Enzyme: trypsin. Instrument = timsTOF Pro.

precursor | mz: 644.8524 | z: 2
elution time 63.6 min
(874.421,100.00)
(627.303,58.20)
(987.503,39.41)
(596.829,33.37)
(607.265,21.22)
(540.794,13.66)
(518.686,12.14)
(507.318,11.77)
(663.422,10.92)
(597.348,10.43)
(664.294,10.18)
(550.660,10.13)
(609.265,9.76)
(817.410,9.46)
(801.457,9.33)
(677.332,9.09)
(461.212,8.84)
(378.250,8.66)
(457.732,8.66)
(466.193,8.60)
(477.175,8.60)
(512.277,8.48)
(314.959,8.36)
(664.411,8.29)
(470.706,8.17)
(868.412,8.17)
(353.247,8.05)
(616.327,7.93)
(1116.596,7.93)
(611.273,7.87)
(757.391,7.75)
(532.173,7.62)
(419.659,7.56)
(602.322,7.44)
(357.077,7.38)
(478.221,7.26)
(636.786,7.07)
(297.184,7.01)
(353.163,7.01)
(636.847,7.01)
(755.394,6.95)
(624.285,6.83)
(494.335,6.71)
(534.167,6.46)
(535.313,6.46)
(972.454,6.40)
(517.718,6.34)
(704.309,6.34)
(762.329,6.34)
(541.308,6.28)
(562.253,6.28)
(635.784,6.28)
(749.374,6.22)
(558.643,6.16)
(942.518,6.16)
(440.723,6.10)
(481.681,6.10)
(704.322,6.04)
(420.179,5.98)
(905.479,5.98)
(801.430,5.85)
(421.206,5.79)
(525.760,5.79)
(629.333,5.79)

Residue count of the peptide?
12 residues long.

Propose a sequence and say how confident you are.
{"KYEADPIGIIGL": 0.98}

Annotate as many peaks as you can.
421.21 b3 +KYE, 607.27 b5 +AD, 704.32 b6 +P, 817.41 b7 +I, 874.42 b8 +G, 987.50 b9 +I

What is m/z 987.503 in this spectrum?
The m/z 987.503 peak is b9, meaning the first 9 residues (KYEADPIGI), charge 1+.